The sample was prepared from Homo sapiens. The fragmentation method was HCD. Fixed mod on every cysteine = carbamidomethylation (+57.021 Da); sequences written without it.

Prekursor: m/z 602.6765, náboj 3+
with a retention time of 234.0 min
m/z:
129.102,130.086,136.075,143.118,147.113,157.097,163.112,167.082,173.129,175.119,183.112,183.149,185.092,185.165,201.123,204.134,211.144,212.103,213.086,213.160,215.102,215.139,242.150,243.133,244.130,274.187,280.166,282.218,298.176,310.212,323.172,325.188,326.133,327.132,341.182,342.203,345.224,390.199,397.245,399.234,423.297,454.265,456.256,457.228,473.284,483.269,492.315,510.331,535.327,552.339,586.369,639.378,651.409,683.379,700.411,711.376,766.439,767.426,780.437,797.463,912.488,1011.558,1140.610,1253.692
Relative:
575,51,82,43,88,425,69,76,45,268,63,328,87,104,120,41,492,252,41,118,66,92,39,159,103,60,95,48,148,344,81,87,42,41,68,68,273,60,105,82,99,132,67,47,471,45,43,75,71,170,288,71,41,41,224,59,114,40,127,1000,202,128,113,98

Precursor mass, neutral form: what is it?
The neutral mass is 1805.008 Da, from (m/z − 1.00728) × 3.

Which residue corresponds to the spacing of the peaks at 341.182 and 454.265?
They sit 113.083 apart, and that matches leucine or isoleucine (L/I) (residue mass 113.084).

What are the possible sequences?
[+43.0058]-LSPLVLEVDPNIQAVR (99%)

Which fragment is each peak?
y1+ +R: 175.119
y2+ +V: 274.187
y3+ +A: 345.224
y4+ +Q: 473.284
y5+ +I: 586.369
y6+ +N: 700.411
y7+ +P: 797.463
y7++: 399.234
y8+ +D: 912.488
y9+ +V: 1011.558
y10+ +E: 1140.610
y11+ +L: 1253.692
b1+ +[+43.0058]-L: 157.097
b2+ +S: 244.130
b3+ +P: 341.182
b4+ +L: 454.265
y4-NH3+: 456.256
y6-NH3+: 683.379
y7-NH3+: 780.437
b3-H2O+: 323.172
b5-H2O+: 535.327
a1+: 129.102
int SP-H2O: 167.082
int PL-CO: 183.149
int SP: 185.092
int LV-CO: 185.165
int PL: 211.144
int PN: 212.103
int DP: 213.086
int LV: 213.160
int VD: 215.102
int LE-CO: 215.139
int IQ: 242.150
int LE: 243.133
int SPL-H2O: 280.166
int SPL: 298.176
int PLV: 310.212
int PNI: 325.188
int DPN: 327.132
int VLE: 342.203
int SPLV: 397.245
int PLVL: 423.297
int LEVD: 457.228
int PLVLE: 552.339
int PLVLEV: 651.409

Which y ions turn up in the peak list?
y1, y2, y3, y4, y5, y6, y7, y8, y9, y10 and y11.

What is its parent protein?
Keratin, type II cytoskeletal 8 (KRT8, P05787), residues 73 to 88.

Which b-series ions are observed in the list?
b1, b2, b3 and b4.

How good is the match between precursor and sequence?
The error is +1.6 ppm relative to the theoretical m/z of 602.6755.